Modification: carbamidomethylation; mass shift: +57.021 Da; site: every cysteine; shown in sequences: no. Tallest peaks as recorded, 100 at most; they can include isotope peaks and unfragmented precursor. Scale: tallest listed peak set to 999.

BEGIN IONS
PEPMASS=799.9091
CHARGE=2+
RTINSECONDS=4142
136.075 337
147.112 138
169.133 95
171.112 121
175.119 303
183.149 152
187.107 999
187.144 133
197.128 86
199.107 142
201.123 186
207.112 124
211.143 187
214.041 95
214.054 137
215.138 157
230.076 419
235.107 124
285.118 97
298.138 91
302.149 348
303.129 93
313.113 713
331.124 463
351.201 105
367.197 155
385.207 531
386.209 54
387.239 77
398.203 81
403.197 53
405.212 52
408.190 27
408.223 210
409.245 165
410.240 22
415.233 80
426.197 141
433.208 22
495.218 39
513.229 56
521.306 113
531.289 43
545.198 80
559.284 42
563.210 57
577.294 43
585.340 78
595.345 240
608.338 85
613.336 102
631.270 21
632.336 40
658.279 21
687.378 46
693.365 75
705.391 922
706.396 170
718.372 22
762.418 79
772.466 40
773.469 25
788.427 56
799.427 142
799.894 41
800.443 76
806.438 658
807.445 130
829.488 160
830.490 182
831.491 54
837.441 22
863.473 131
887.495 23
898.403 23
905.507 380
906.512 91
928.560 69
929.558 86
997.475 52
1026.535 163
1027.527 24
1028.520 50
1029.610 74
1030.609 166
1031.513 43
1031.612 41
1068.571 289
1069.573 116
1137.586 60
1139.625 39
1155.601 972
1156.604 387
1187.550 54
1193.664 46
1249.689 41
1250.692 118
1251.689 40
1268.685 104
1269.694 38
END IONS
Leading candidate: DNTISYVTPSLGGFK, confident
PTMs: none
Formula: C72H111N17O24
Mass error: +3.0 ppm
Bonds covered: 12 of 14
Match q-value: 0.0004
Neutral mass: 1597.804 Da
Order not shown by the fragments: D1-N2, G13-F14
Fragment annotation: 136.075: imm(Y), 147.112: y1, 171.112: int. LG, 187.144: int. TI-CO, 197.128: int. TI-H2O, 199.107: int. TP, 201.123: int. IS, 215.138: int. TI, 230.076: b2, 303.129: a3, 313.113: b3-H2O, 331.124: b3, 351.201: y3, 385.207: int. VTPS, 386.209: int. VTPS iso1, 408.223: y4, 426.197: b4-H2O, 513.229: b5-H2O, 521.306: y5, 559.284: int. PSLGGF, 608.338: y6, 687.378: y7-H2O, 705.391: y7, 706.396: y7 iso1, 788.427: y8-H2O, 806.438: y8, 807.445: y8 iso1, 887.495: y9-H2O, 905.507: y9, 906.512: y9 iso1, 1068.571: y10, 1069.573: y10 iso1, 1137.586: y11-H2O, 1155.601: y11, 1156.604: y11 iso1, 1268.685: y12, 1269.694: y12 iso1

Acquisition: The peptides result from digestion with trypsin. The instrument was Q Exactive.